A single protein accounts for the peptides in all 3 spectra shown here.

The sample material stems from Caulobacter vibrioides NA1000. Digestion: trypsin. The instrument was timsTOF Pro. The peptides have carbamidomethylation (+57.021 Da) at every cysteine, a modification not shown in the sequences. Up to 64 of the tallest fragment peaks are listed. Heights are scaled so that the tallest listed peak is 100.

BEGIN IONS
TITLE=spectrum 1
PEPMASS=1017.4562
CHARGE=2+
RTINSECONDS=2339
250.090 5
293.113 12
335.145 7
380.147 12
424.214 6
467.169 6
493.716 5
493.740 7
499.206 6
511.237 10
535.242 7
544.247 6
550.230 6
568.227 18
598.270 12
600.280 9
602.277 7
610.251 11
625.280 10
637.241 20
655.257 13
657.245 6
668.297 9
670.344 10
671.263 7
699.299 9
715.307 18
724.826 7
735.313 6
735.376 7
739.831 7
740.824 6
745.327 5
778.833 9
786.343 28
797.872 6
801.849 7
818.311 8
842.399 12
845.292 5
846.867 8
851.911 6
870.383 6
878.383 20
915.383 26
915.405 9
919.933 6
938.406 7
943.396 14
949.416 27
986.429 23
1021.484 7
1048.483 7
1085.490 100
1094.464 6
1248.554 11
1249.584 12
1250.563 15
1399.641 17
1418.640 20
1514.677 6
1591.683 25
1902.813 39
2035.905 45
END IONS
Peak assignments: y4 511.237, y5 +S 598.270, y8 +YST 949.416, y9 +V 1048.483, b6 715.307, b7 +A 786.343, b8 +E 915.383, b9 +A 986.429, b9++ 493.716, b10 +V 1085.490, b11 +Y 1248.554, b12++ +S 668.297, b17 1902.813, b13-H2O 1418.640, b16-H2O++ 878.383, internal-YE 293.113, internal-SYE 380.147
Sequence: TM[Oxidation]DHTLAEAVYSTSSYEI [high]

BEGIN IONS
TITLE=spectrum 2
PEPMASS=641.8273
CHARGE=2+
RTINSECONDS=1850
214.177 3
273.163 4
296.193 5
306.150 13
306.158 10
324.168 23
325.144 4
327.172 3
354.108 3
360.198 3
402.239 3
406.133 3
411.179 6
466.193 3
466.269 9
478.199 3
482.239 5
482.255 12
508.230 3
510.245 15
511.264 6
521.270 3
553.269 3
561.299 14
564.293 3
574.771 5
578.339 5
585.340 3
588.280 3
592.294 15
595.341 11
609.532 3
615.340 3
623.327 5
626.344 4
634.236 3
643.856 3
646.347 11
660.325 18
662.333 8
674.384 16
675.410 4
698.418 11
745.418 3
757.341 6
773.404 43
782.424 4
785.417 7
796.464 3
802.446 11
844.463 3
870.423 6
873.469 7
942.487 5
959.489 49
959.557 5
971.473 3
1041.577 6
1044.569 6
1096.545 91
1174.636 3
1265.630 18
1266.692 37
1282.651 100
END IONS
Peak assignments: y3 +QGR 360.198, y5 +WN 660.325, y6 +L 773.404, y7 +W 959.489, y8 +H 1096.545, y9++ +S 592.294, b3 +VSH 324.168, b4 +W 510.245, b5 +L 623.327, b3-H2O 306.158, a4 482.255, prec 1282.651, internal-SHW 411.179
Sequence: VSHWLWNQGR [high]

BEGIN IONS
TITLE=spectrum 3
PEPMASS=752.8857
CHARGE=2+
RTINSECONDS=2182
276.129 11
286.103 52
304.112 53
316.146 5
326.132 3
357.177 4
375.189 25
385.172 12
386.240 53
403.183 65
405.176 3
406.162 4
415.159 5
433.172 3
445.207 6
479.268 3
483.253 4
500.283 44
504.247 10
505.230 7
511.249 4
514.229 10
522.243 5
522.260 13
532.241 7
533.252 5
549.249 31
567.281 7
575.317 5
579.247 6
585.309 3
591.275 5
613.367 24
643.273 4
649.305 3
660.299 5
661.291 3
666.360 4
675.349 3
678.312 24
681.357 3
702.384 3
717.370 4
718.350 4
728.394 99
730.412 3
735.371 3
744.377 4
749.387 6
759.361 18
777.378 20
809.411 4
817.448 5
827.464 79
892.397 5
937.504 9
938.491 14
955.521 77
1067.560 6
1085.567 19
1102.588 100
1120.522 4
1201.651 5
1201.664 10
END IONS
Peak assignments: y4 386.240, y5 +N 500.283, y6 +I 613.367, y7 +D 728.394, y8 +V 827.464, y9 +Q 955.521, y10 +F 1102.588, y11 +V 1201.664, b3 +SSE 304.112, b4 +V 403.183, b6 +FQ 678.312, b7 +V 777.378, b8 +D 892.397, y5-NH3 483.253, y9-H2O 937.504, y9-NH3 938.491, y10-NH3 1085.567, b3-H2O 286.103, b4-H2O 385.172, b5-H2O 532.241, b6-H2O 660.299, b7-H2O 759.361, a4 375.189, a7 749.387, prec-NH3++ 744.377, internal-EVFQ 504.247
Sequence: SSEVFQVDINPAAK [high]

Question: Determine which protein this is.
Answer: Serine acetyltransferase (CCNA_02734, A0A0H3CBB9).

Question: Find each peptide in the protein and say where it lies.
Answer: VSHWLWNQGR (134-143), SSEVFQVDINPAAK (154-167), TMDHTLAEAVYSTSSYEI (273-290).

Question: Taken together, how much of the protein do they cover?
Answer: 14% coverage, from 42 of 290 residues.